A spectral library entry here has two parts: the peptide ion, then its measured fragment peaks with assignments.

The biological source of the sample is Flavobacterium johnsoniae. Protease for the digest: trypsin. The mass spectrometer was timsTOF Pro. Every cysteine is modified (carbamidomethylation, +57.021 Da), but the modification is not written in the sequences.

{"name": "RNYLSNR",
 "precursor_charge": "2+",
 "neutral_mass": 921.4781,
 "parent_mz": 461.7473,
 "peak_list": {"272.131": [2, "y(2)-NH3"],"342.137": 3,"400.708": 1,"403.718": 1,"404.196": 2,"413.718": 4,"423.217": 2,"430.723": 2,"432.222": 1,"435.214": 1,"439.243": 2,"440.738": 2,"444.723": 2,"445.224": 2,"446.744": 2,"452.746": [2, "parent-H2O++"],"454.716": 1,"489.280": [7, "y(4)"],"490.260": 2,"530.271": [2, "b(4)-NH3"],"532.260": 3,"547.295": [4, "b(4)"],"574.264": 2,"606.337": [2, "a(5)"],"634.336": [2, "b(5)"],"653.336": 3,"660.380": 2,"703.351": 2,"705.315": 3,"720.391": 1,"727.311": 1,"748.366": [8, "b(6)"],"766.383": [11, "y(6)"],"825.407": 11,"826.396": 3,"863.434": 1,"864.445": 5,"905.456": 25,"922.484": [100, "parent"],"925.494": 3}}
Match probability: 0.95